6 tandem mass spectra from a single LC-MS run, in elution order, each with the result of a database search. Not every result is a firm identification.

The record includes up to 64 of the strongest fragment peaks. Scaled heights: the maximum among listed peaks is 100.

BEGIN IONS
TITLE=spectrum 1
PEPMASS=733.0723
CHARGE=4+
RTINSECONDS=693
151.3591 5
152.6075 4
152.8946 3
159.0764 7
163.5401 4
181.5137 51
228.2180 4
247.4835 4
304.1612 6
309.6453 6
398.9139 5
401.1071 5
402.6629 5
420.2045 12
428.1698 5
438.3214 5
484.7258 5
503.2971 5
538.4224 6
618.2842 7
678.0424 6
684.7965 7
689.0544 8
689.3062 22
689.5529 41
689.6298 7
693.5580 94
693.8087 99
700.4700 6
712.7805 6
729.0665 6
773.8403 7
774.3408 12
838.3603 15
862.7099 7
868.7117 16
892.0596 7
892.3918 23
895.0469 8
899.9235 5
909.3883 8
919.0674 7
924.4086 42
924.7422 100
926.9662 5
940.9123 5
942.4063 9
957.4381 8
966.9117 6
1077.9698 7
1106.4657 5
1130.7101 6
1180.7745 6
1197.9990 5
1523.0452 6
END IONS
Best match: SAPAERQEQEQEQEREEGEAGQEER (0.90)
Share of listed intensity explained: 52% | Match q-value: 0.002 | From protein: Small acidic protein-like domain-containing protein (CHLRE_13g604600v5, A0A2K3D1C1)
Assignments: 159.08 = b2, 304.16 = y2, 309.65 = y5 2+, 618.28 = y5, 693.56 = y23 4+, 693.81 = y23 4+ M+1, 773.84 = y13 2+, 838.36 = y14 2+, 892.06 = y22 3+, 919.07 = b24 3+, 924.41 = y23 3+, 924.74 = y23 3+ M+1, 966.91 = y16 2+

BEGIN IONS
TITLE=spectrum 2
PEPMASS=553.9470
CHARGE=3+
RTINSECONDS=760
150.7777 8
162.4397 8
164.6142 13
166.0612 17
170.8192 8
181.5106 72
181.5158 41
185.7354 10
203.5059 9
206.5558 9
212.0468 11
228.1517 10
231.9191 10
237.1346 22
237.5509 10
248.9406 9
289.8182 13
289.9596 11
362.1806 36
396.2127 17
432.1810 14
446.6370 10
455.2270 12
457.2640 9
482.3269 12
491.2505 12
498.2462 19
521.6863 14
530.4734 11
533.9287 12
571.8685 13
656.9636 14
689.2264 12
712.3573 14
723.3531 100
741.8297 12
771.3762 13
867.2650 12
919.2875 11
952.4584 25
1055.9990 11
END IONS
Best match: VHNFPLTQPGQHER (0.90)
Share of listed intensity explained: 33% | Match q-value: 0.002 | From protein: Cilia- and flagella-associated protein 43 (CHLRE_16g691440v5, A0A2K3CWA0)
Assignments: 237.13 = b2, 362.18 = y6 2+, 396.21 = b7-H2O 2+, 498.25 = b4, 712.36 = y12 2+, 723.35 = y6, 952.46 = y8

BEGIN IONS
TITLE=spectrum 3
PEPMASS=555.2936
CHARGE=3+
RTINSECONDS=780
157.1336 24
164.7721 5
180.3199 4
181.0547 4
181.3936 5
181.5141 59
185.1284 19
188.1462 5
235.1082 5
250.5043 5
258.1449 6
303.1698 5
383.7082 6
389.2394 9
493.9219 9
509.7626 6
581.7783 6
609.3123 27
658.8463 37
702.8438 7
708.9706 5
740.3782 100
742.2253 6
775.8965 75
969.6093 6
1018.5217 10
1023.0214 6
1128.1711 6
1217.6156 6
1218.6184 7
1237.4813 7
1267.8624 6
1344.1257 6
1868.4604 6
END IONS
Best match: IAYVAQHAFHHLEK (0.90)
Share of listed intensity explained: 68% | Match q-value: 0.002 | From protein: Elongation factor 3 (CHLRE_04g222700v5, A8ISZ1)
Assignments: 157.13 = a2, 185.13 = b2, 235.11 = internal AY, 258.14 = y2-H2O, 389.24 = y3, 493.92 = y12 3+, 509.76 = y8 2+, 609.31 = y10 2+, 658.85 = y11 2+, 740.38 = y12 2+, 775.90 = y13 2+, 1018.52 = y8, 1217.62 = y10, 1218.62 = y10 M+1

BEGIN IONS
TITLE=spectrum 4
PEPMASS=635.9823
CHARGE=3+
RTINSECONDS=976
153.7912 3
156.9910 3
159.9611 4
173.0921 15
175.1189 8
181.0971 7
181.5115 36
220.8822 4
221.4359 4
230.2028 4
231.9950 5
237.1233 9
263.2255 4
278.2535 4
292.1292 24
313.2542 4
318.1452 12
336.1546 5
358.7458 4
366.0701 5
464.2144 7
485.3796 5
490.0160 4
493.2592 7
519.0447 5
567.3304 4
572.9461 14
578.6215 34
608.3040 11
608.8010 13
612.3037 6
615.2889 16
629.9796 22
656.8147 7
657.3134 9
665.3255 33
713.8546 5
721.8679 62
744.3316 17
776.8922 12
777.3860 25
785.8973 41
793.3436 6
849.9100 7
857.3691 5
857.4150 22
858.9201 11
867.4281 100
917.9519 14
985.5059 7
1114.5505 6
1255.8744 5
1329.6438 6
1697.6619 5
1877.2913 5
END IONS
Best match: ATYQLNTEKLEYNYR (0.99)
Share of listed intensity explained: 77% | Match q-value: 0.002 | From protein: Dynein regulatory complex protein 1 (DRC1, P0DL09)
Assignments: 173.09 = b2, 175.12 = y1, 292.13 = internal YQ, 318.15 = b3-H2O, 336.15 = b3, 464.21 = b4, 493.26 = y7 2+, 578.62 = y13 3+, 608.30 = y9 2+, 608.80 = y9 2+ M+1, 612.30 = y14 3+, 615.29 = y4, 629.98 = p-H2O 3+, 656.81 = y10-NH3 2+, 657.31 = y10-NH3 2+ M+1, 665.33 = y10 2+, 721.87 = y11 2+, 744.33 = y5, 776.89 = y12-H2O 2+, 777.39 = y12-NH3 2+, 785.90 = y12 2+, 857.42 = y6, 858.92 = y13-NH3 2+, 867.43 = y13 2+, 917.95 = y14 2+, 985.51 = y7, 1114.55 = y8, 1329.64 = y10

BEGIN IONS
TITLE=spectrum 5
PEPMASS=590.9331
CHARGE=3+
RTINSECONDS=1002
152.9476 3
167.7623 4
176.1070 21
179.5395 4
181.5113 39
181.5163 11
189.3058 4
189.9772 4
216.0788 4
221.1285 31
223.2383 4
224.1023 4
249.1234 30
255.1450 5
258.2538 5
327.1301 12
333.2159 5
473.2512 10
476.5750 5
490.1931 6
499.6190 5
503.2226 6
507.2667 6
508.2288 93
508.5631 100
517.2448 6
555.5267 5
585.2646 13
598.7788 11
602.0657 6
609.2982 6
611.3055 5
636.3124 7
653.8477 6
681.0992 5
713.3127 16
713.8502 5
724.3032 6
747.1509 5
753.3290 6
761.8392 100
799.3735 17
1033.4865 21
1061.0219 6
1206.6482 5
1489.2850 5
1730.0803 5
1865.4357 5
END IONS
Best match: FTPNDYPHYEFNAR (0.99)
Share of listed intensity explained: 67% | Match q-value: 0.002
Assignments: 221.13 = a2, 249.12 = b2, 327.13 = internal PND, 490.19 = internal PNDY, 507.27 = y4, 508.23 = y12 3+, 508.56 = y12 3+ M+1, 517.24 = y8 2+, 598.78 = y9 2+, 636.31 = y5, 713.31 = y11 2+, 724.30 = internal PNDYPH, 753.33 = y12-NH3 2+, 761.84 = y12 2+, 799.37 = y6, 1033.49 = y8

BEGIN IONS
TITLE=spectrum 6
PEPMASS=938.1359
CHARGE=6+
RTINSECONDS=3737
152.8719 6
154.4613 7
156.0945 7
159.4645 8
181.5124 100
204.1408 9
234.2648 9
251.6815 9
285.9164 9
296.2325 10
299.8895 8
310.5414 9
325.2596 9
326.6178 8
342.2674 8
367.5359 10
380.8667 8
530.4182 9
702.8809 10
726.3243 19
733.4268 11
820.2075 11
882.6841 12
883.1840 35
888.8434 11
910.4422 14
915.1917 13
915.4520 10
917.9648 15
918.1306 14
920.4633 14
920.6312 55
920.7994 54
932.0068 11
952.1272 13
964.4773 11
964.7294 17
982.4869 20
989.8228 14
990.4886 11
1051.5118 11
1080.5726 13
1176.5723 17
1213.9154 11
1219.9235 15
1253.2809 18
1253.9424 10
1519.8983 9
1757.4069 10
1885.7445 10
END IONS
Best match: no reliable match

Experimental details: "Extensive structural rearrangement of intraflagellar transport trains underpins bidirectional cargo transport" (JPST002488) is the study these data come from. This sample is of Chlamydomonas reinhardtii origin. The study determines the structure of retrograde intraflagellar transport trains in Chlamydomonas cilia using cryo-electron tomography and in situ cross-linking mass spectrometry. Cilia from a temperature-sensitive dynein-2 mutant, shifted to the restrictive temperature to enrich retrograde trains, were cross-linked with DSSO during deciliation. Size-exclusion fractions of the digest were analysed by LC-MS in two independent preparations. The digest was prepared with trypsin. These spectra were measured on Orbitrap Eclipse.